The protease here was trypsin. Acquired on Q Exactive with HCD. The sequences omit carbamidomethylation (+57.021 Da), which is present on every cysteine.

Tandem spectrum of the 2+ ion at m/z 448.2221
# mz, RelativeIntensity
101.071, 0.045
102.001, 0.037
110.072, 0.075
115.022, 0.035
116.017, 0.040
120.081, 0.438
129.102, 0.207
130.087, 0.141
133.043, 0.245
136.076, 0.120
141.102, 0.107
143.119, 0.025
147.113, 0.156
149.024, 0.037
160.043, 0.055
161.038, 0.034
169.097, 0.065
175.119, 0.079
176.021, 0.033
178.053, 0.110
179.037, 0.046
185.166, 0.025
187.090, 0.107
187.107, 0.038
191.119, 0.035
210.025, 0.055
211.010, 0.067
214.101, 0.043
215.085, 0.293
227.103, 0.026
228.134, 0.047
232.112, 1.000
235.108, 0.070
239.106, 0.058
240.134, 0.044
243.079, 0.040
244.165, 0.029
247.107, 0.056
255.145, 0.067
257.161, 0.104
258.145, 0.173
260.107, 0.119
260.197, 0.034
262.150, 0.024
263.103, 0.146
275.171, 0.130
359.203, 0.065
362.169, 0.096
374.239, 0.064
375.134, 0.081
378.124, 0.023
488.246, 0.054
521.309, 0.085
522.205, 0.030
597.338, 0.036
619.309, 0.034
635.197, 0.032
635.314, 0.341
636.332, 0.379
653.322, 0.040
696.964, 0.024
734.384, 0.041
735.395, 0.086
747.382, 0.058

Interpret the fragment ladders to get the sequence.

Charge 2+ and m/z 448.2221 put the neutral mass of the precursor at 894.430 Da.

y ladder, starting at 19.018 for water plus a proton, read from the C-terminus:
y1 147.113: +128.095 = K
y2 275.171: +128.058 = Q
y3 374.239: +99.068 = V
y4 521.309: +147.070 = F
y5 636.332: +115.023 = D
y6 735.395: +99.063 = V
Taking the last y ion from MH+ leaves 160.04 = C(+57.02)

Starting from a proton (1.007), the b series reads from the N-terminus:
b2 260.107: +259.100 = tentatively C(+57.02) + V, or M + Q, order unknown
b3 375.134: +115.027 = D
b4 522.205: +147.071 = F
What remains between the final b ion and the whole peptide (MH+, less water)? 355.22 = an unread stretch

The peptide matched here is CVDFVQK; its mass is calculated as 894.427 Da.

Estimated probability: 99%
Peak labels: 147.113 y1; 275.171 y2; 374.239 y3; 521.309 y4; 636.332 y5; 735.395 y6; 260.107 b2; 375.134 b3; 522.205 b4; 129.102 y1-H2O; 130.087 y1-NH3; 257.161 y2-H2O; 258.145 y2-NH3; 619.309 y5-NH3; 359.203 y6-H2O++; 133.043 a1; 232.112 a2; 228.134 int(VQ); 235.108 int(DF-CO); 263.103 int(DF); 362.169 int(VDF); 101.071 Q immonium; 120.081 F immonium